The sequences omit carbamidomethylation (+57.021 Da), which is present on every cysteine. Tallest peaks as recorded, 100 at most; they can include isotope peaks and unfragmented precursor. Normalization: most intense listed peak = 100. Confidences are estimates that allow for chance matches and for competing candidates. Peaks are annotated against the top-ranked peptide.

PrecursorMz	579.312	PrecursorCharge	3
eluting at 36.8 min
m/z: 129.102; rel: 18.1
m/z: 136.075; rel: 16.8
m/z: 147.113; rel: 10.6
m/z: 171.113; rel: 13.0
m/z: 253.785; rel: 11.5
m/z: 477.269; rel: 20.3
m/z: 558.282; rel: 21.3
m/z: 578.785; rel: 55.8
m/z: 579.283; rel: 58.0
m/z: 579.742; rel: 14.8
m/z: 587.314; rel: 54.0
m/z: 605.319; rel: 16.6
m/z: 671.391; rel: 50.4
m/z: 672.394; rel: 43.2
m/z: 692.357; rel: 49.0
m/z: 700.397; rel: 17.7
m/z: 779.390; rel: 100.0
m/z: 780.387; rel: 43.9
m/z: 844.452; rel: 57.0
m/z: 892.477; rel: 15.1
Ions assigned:
147.113 → y1 +K
477.269 → y5
605.319 → y6 +Q
692.357 → y7 +S
779.390 → y8 +S
892.477 → y9 +L
587.314 → b6
700.397 → b7 +I
844.452 → b9 +SG
129.102 → y1-H2O
171.113 → GL internal
780.387 → y8 13C
Hits:
#1 KGNVSTISGLSSQTTGAK (prob. 0.90)
Mods: none
Calculated mass: 1734.9112 Da
Matched intensity: 60%
Backbone bonds with an ion: 8 of 17
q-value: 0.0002

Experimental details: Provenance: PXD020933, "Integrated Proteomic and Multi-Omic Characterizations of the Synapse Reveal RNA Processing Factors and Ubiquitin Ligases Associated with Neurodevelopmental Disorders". Organisms in this study: Homo sapiens and Mus musculus. Conditions of this sample: material: fetal cortex; time: third trimester; extract: postsynaptic density fraction. Digested with trypsin. Instrument used: Q Exactive. Fragmentation used: HCD.